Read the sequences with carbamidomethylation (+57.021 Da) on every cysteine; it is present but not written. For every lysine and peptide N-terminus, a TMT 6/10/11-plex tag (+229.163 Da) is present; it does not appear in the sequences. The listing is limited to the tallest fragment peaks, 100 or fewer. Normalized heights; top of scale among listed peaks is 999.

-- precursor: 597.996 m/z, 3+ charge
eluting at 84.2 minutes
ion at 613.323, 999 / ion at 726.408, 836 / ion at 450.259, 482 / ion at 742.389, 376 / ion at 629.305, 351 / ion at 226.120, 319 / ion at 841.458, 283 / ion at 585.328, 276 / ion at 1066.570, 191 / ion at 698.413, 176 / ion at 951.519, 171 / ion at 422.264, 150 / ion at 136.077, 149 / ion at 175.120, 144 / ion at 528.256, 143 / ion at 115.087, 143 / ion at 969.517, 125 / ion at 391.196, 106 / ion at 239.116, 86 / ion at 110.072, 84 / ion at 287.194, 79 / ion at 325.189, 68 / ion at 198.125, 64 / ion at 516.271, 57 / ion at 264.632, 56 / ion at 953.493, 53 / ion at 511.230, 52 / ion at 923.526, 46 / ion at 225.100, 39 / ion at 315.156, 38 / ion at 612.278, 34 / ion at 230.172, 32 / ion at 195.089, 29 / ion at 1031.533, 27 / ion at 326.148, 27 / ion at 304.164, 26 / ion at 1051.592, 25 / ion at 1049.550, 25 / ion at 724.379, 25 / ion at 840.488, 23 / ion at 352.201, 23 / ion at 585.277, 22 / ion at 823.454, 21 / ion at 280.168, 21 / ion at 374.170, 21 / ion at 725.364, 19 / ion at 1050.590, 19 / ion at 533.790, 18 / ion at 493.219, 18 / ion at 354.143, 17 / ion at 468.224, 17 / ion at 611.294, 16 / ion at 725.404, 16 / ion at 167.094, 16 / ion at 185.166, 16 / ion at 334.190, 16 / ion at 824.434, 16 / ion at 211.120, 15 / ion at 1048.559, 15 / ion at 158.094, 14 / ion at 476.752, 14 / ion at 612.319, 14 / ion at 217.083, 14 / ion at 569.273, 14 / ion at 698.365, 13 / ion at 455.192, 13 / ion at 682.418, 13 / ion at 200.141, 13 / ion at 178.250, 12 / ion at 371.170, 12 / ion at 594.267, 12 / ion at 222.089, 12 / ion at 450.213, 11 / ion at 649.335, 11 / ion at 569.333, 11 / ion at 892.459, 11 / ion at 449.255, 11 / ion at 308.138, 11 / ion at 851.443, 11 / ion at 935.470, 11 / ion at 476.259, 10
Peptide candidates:
1. GYYLPQVITHSER | 99%
Elemental formula: C79[13C]4H127N20[15N]O23; Calculated mass: 1790.9518 Da; Backbone bonds with an ion: 12 of 12; Species: Desulfitobacterium hafniense; Measured neutral mass: 1790.966 Da; Order not shown by the fragments: none
Identified fragments: imm H = 110.072; imm Y = 136.077; y1-NH3+ = 158.094; y1+ = 175.120; internal PQ-CO = 198.125; internal TH-CO = 211.120; internal SE = 217.083; internal HS = 225.100; internal PQ = 226.120; tag ion = 230.172; internal TH = 239.116; y4++ = 264.632; b1+ = 287.194; y2+ = 304.164; internal THS-H2O = 308.138; y5++ = 315.156; internal PQV = 325.189; internal THS = 326.148; internal ITH-H2O = 334.190; internal ITH = 352.201; internal HSE = 354.143; y3-NH3+ = 374.170; y3+ = 391.196; a2+ = 422.264; b2+ = 450.259; internal THSE = 455.192; y8-H2O++ = 476.259; y8-NH3++ = 476.752; y4-NH3+ = 511.230; y4+ = 528.256; y9++ = 533.790; a3+ = 585.328; y5-H2O+ = 611.294; y5-NH3+ = 612.278; b3+ = 613.323; y5+ = 629.305; a4+ = 698.413; y6-H2O+ = 724.379; y6-NH3+ = 725.364; b4+ = 726.408; y6+ = 742.389; b5+ = 823.454; y7-NH3+ = 824.434; y7+ = 841.458; a6+ = 923.526; b6+ = 951.519; y8+ = 969.517; y9-H2O+ = 1048.559; y9-NH3+ = 1049.550; b7+ = 1050.590; y9+ = 1066.570

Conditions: The biological source of the sample is Desulfitobacterium hafniense DCB-2. Sample details: strain: DCB-2; material: cells; extract: OFF-Gel peptide fraction; fraction: 10. The enzyme used for digestion was trypsin. Data were collected with HCD fragmentation on Orbitrap Fusion Lumos.